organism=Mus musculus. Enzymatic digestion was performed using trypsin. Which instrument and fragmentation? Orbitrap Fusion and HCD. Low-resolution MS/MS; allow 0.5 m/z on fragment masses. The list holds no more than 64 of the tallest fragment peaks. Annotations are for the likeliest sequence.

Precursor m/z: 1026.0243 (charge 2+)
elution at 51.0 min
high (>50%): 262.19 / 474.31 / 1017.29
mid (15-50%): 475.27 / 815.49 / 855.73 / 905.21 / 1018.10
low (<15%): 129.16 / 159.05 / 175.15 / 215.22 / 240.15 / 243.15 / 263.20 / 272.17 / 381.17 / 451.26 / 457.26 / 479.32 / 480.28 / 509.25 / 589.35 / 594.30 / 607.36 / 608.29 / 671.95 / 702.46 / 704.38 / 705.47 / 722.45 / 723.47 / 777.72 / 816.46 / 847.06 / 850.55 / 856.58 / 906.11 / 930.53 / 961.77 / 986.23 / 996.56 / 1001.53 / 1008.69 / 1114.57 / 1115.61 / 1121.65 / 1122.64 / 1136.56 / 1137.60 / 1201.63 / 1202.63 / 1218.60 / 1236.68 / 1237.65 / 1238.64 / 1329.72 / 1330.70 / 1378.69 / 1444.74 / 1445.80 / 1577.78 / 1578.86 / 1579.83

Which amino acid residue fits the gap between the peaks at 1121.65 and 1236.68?
Taking the difference yields 115.03, in agreement with aspartate (D), residue mass 115.03.

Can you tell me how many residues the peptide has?
18 residues in total.

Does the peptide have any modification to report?
Modifications to report: none.

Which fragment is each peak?
y1 at 175.15, y2 at 262.19, y4 at 474.31, y6 at 702.46, y7 at 815.49, y8 at 930.53, y9 at 1001.53, y10 at 1114.57, y11 at 1201.63, y12 at 1329.72, y15 2+ at 855.73, y16 2+ at 905.21, y17 2+ at 961.77, b2 at 243.15, b4 at 479.32, b5 at 607.36, b6 at 722.45, b7 at 850.55, b10 at 1121.65, b11 at 1236.68, b14 at 1577.78, y4-NH3 at 457.26, b6-H2O at 704.38, b11-H2O at 1218.60, a2 at 215.22, a4 at 451.26, y5 or b5-H2O at 589.35, precursor-H2O 2+ at 1017.29, y4 isotope at 475.27, b4 isotope at 480.28, b5 isotope at 608.29, b6 isotope at 723.47, y7 isotope at 816.46, y10 isotope at 1115.61, b10 isotope at 1122.64, y11 isotope at 1202.63, b11 isotope at 1237.65, y12 isotope at 1330.70, b14 isotope at 1578.86

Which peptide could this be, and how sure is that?
EIVHQDKSLADILDPDSR
Chance of being right: 99%